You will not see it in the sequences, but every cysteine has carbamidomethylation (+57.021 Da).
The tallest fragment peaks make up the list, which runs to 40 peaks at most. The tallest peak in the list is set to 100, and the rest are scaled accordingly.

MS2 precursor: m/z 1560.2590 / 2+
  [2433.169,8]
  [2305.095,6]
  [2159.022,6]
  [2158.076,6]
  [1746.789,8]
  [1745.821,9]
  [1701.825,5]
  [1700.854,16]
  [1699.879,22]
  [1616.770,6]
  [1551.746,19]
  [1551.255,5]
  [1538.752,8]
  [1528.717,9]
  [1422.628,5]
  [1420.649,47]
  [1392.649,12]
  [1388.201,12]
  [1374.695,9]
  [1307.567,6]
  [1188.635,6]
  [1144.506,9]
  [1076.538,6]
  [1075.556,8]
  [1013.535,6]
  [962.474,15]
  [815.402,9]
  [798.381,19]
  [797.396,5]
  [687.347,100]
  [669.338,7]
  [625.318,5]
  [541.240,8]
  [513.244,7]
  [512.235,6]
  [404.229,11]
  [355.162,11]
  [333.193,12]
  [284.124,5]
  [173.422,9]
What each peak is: 333.193 y2, 404.229 y3, 687.347 y6, 815.402 y7, 962.474 y8, 1075.556 y9, 1188.635 y10, 1374.695 y12, 1699.879 y15, 1388.201 y25(2+), 1144.506 b11, 1307.567 b12, 1420.649 b13, 1616.770 b15, 1745.821 b16, 2158.076 b20, 2305.095 b21, 2433.169 b22, 669.338 y6-H2O, 797.396 y7-H2O, 798.381 y7-NH3, 1392.649 a13, 1551.255 p-H2O(2+), 1551.746 p-NH3(2+), 284.124 int. PGE, 355.162 int. PGEA, 512.235 int. PVEGE, 541.240 int. PGEAW, 625.318 int. PVEGEL
Peptide: TQDGTAQGNRDYIPVEGELLFQPGEAWK [probable, 90%]
Modifications: none
Theoretical neutral mass: 3118.4996 Da
Share of listed intensity explained: 82%
Cleavages seen: 13 of 27
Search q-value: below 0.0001
Order not fixed by the main ion series: T1-D3, G4-D11, P14-V15, G17-E18, P23-E25, W27-K28

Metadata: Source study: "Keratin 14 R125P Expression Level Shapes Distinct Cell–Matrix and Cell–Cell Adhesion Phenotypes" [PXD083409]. The sample originates from Homo sapiens. Sample conditions: material: integrin adhesion complexes from keratinocytes; time: 72 h culture; extract: DTBP-crosslinked integrin adhesion complex isolation, in-gel trypsin digestion. Protein digestion was performed with trypsin. What were the spectra measured on? Q Exactive HF.